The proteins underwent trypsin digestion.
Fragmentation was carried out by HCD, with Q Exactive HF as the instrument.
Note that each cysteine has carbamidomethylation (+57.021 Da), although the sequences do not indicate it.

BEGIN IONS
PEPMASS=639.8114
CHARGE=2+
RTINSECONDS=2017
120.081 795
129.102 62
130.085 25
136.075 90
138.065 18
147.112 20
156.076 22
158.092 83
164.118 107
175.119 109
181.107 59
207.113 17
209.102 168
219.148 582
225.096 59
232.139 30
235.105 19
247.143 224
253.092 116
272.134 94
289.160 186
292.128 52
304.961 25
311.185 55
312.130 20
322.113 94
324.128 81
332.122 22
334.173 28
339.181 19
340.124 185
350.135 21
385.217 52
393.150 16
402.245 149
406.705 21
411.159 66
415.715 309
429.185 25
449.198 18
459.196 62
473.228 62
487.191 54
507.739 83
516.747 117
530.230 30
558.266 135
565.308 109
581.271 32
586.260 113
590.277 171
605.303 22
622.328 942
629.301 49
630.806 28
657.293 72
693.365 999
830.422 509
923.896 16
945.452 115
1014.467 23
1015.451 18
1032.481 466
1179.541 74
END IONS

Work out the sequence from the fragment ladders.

With m/z 639.8114 and charge 2+, the precursor has a neutral mass of 1277.608 Da.

y ions: C-terminus first, starting mass water plus a proton (19.018):
y1 175.119: +156.101 = R
y2 232.139: +57.020 = G
y3 289.160: +57.021 = G
y4 402.245: +113.085 = L/I
y5 565.308: +163.063 = Y
y6 622.328: +57.020 = G
y7 693.365: +71.037 = A
y8 830.422: +137.057 = H
y9 945.452: +115.030 = D
y10 1032.481: +87.029 = S
y11 1179.541: +147.060 = F
End of the y ladder to MH+: 99.07 = V

b series, read from the N-terminus, starting from a proton (1.007):
b2 247.143: +246.136 = a gap consistent with F + V
b3 334.173: +87.030 = S
b4 449.198: +115.025 = D
b5 586.260: +137.062 = H
b6 657.293: +71.033 = A

The sequence assigned to this spectrum is VFSDHAGYLGGR, and its computed mass is 1277.615 Da. Telling L from I takes more than these masses.

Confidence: confident
Assignments: {"immonium F": 120.081, "immonium Y": 136.075, "y_1-NH3": 158.092, "y_1": 175.119, "internal-HA-CO": 181.107, "internal-FS-CO": 207.113, "internal-HA": 209.102, "a_2": 219.148, "internal-DH-CO": 225.096, "y_2": 232.139, "internal-FS": 235.105, "b_2": 247.143, "internal-DH": 253.092, "y_3-NH3": 272.134, "y_3": 289.160, "internal-AGY": 292.128, "internal-SDH-H2O": 322.113, "internal-DHA": 324.128, "internal-FSD-H2O": 332.122, "b_3": 334.173, "internal-SDH": 340.124, "internal-FSD": 350.135, "y_4-NH3": 385.217, "y_4": 402.245, "internal-SDHA": 411.159, "y_8^2+": 415.715, "internal-HAGY": 429.185, "b_4": 449.198, "y_9^2+": 473.228, "internal-FSDH": 487.191, "y_10-H2O^2+": 507.739, "y_10^2+": 516.747, "a_5": 558.266, "y_5": 565.308, "y_11-H2O^2+": 581.271, "b_5": 586.260, "y_11^2+": 590.277, "y_6-NH3": 605.303, "y_6": 622.328, "a_6": 629.301, "precursor-H2O^2+": 630.806, "b_6": 657.293, "y_7": 693.365, "y_8": 830.422, "y_9": 945.452, "y_10-H2O": 1014.467, "y_10-NH3": 1015.451, "y_10": 1032.481, "y_11": 1179.541}